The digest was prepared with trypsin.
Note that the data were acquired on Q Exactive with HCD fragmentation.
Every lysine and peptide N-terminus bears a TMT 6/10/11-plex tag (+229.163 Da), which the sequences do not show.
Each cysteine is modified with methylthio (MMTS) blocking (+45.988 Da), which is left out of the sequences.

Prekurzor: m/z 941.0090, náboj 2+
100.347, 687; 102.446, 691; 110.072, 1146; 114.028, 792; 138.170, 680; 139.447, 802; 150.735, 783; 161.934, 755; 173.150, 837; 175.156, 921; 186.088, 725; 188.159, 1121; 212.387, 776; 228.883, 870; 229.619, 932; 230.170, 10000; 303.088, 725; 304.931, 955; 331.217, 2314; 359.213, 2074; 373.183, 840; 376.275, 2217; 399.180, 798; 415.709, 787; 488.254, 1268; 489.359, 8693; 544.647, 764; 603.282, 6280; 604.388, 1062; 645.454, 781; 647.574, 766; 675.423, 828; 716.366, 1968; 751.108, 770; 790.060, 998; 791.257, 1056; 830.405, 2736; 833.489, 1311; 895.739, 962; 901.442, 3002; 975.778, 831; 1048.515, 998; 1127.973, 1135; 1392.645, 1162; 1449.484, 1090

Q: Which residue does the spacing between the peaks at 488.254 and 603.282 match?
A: Gap 115.028: aspartate (D), residue mass 115.027.

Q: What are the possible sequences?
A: EEDLNAFSAADLK, 99%

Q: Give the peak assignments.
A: internal NA at 186.088, whole tag at 230.170, a1 at 331.217, b1 at 359.213, y1 at 376.275, b2 at 488.254, y2 at 489.359, b3 at 603.282, y3 at 604.388, y4 at 675.423, b4 at 716.366, b5 at 830.405, y6 at 833.489, b6 at 901.442, b7 at 1048.515, b11 at 1392.645

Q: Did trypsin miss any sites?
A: Missed sites: 0.

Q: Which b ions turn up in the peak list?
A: b1, b2, b3, b4, b5, b6, b7 and b11.

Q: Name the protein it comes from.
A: Leukotriene A(4) hydrolase (LTA4H, G1SP54), residues 481 to 493.